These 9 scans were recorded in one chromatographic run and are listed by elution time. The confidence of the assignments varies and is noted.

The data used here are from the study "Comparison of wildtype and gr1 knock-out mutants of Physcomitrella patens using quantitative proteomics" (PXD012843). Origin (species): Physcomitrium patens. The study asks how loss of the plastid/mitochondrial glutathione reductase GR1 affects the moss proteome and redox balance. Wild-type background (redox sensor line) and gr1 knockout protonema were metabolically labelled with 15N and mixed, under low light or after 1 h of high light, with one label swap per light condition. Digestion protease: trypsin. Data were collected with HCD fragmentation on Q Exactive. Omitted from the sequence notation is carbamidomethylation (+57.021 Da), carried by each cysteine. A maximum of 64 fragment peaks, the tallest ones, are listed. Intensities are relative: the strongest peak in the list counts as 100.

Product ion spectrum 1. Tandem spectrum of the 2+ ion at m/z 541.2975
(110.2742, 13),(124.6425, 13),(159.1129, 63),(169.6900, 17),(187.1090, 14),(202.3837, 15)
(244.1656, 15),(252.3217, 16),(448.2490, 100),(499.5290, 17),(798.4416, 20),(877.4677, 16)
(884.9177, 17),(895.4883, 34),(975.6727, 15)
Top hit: SVPEEKPAPK
Est. probability: 90%
Intensity explained: 68%
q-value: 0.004
Protein match: Selenoprotein H (LOC112283891, A0A2K1KHF0)
Neutral mass: 1080.580 Da
Stretches of unproven order: S1-V2, E4-A8, P9-K10
Assigned peaks: 448.2490: y8^2+, 159.1129: a2, 895.4883: y8, 798.4416: y7, 877.4677: y8-H2O, 244.1656: y2, 187.1090: b2

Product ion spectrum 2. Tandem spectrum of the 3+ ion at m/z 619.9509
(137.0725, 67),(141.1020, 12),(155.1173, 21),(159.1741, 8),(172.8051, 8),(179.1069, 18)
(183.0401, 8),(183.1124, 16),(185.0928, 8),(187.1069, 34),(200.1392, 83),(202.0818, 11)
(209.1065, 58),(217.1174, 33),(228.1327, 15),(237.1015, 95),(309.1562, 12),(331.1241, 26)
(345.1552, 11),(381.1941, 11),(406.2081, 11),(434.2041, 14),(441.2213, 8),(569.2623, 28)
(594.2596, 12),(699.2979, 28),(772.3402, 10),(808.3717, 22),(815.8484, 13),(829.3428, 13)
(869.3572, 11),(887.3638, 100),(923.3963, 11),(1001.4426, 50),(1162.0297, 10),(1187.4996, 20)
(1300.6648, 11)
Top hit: NISNEITYDEHTHER
Est. probability: 90%
Intensity explained: 24%
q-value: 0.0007
Neutral mass: 1856.831 Da
Stretches of unproven order: N1-I2, N4-I6, T7-Y8, E10-T12, H13-R15
Assigned peaks: 200.1392: a2, 331.1241: int. SNE, 808.3717: y6, 1187.4996: y9, 228.1327: b2, 815.8484: y13^2+, 594.2596: y9^2+, 923.3963: y7, 772.3402: y12^2+, 441.2213: y3

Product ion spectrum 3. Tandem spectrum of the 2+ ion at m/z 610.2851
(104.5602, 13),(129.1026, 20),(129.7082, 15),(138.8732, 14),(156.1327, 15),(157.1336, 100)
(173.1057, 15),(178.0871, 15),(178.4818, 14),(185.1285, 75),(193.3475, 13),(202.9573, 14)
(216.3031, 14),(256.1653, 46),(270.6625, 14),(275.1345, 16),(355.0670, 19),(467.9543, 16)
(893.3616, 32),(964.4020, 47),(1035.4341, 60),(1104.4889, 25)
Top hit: ALAACDNDLEK
Est. probability: 70%
Alternative assignments: ALAACDNDIEK (20%)
Neutral mass: 1218.556 Da
Assigned peaks, assuming the first: 157.1336: a2, 185.1285: b2, 1035.4341: y9, 964.4020: y8, 256.1653: b3, 893.3616: y7, 129.1026: y1-H2O

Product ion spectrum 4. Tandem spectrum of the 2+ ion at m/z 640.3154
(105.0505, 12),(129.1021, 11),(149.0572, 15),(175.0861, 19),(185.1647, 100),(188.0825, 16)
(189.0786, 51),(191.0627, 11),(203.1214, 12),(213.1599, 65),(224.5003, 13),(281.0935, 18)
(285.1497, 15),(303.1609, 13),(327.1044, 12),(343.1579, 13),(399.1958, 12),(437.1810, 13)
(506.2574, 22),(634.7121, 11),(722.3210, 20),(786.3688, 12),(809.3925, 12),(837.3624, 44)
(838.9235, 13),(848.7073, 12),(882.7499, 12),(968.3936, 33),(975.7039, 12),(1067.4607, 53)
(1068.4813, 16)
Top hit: VIVMDTDGSQSK
Est. probability: 90%
Intensity explained: 50%
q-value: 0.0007
Protein match: Rhodanese domain-containing protein (LOC112282921, A0A7I4DPW0)
Neutral mass: 1278.616 Da
Stretches of unproven order: V1-I2, T6-D7, G8-K12
Assigned peaks: 185.1647: a2, 213.1599: b2, 1067.4607: y10, 837.3624: y8, 968.3936: y9, 506.2574: y5, 722.3210: y7, 129.1021: y1-H2O

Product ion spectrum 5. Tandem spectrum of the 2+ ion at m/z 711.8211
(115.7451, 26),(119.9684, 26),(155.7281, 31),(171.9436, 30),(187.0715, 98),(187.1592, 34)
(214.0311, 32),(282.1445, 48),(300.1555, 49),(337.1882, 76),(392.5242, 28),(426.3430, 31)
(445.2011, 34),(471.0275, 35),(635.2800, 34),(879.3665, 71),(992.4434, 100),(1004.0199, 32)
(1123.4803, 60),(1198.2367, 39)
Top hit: EGLMLEDTEEEK
Est. probability: 90%
Intensity explained: 47%
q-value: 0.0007
Protein match: Histidine kinase/HSP90-like ATPase domain-containing protein (LOC112292398, A0A2K1JCY6)
Neutral mass: 1421.628 Da
Stretches of unproven order: E1-G2, E6-K12
Assigned peaks: 992.4434: y8, 187.0715: b2, 879.3665: y7, 1123.4803: y9, 300.1555: b3, 282.1445: b3-H2O

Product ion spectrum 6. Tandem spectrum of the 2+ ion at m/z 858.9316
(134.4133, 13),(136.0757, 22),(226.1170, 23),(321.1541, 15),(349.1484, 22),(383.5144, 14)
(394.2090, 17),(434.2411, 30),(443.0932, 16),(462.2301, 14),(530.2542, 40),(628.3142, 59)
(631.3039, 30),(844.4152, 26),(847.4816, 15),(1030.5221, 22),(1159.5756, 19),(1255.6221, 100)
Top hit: LAGGYPQSVNVTPEER
Est. probability: 90%
Intensity explained: 78%
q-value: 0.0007
Neutral mass: 1715.849 Da
Stretches of unproven order: L1-Y5, P6-Q7, S8-V9, N10-V11, P13-R16
Assigned peaks: 1255.6221: y11, 628.3142: y11^2+, 530.2542: y4, 434.2411: a5, 631.3039: y5, 844.4152: y7, 226.1170: int. PQ, 1030.5221: y9, 136.0757: imm(Y), 349.1484: int. AGGY, 462.2301: b5

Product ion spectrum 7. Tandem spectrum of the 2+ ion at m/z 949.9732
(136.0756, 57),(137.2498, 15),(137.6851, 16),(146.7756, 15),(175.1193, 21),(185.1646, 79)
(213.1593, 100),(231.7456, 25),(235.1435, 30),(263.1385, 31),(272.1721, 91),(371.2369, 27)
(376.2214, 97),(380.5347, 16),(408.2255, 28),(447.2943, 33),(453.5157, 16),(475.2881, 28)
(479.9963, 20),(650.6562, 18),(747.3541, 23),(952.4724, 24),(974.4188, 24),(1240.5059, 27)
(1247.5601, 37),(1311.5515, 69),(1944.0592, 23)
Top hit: LVYVIANNEM[Oxidation]DYSVPR
Est. probability: 99%
Intensity explained: 73%
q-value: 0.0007
Protein match: glycerophosphodiester phosphodiesterase (LOC112276983, A0A2K1L345)
Neutral mass: 1897.932 Da
Stretches of unproven order: L1-V2, N7-S13
Assigned peaks: 213.1593: b2, 376.2214: b3, 272.1721: y2, 185.1646: a2, 1311.5515: y11, 136.0756: imm(Y), 1247.5601: y11-CH4SO, 447.2943: a4, 263.1385: int. VY, 235.1435: int. VY-CO, 475.2881: b4, 371.2369: y3, 1240.5059: y10, 175.1193: y1

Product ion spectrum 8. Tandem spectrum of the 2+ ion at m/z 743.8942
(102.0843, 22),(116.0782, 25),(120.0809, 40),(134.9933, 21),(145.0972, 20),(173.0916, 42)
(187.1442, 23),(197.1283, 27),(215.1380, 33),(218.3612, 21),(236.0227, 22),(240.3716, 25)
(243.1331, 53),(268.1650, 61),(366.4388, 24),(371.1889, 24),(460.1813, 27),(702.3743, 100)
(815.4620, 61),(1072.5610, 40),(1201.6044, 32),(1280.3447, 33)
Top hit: ATLEQEIGLDELR
Est. probability: 90%
Intensity explained: 67%
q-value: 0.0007
Protein match: Sec-independent protein translocase protein TATB, chloroplastic (LOC112293463, A9U0H1)
Neutral mass: 1485.774 Da
Stretches of unproven order: A1-T2, Q5-E6, G8-R13
Assigned peaks: 702.3743: y6, 815.4620: y7, 268.1650: b3-H2O, 243.1331: int. LE, 173.0916: b2, 1072.5610: y9, 215.1380: int. TL, 1201.6044: y10, 197.1283: int. TL-H2O, 371.1889: int. LEQ, 187.1442: int. TL-CO, 145.0972: a2

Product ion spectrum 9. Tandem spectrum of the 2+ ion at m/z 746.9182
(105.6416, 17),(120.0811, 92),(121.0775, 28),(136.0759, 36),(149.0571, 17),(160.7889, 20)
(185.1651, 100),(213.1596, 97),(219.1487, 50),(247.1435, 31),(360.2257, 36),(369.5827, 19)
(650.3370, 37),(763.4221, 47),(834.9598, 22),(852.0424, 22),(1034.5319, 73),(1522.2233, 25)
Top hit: LVFVDGVISESLSK
Est. probability: 90%
Intensity explained: 73%
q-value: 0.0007
Protein match: Uncharacterized protein (LOC112289924, A0A7I4ACU3)
Neutral mass: 1491.822 Da
Stretches of unproven order: L1-V2, D5-V7, S9-K14
Assigned peaks: 185.1651: a2, 213.1596: b2, 120.0811: imm(F), 1034.5319: y10, 219.1487: int. VF-CO, 763.4221: y7, 650.3370: y6, 360.2257: b3, 247.1435: int. VF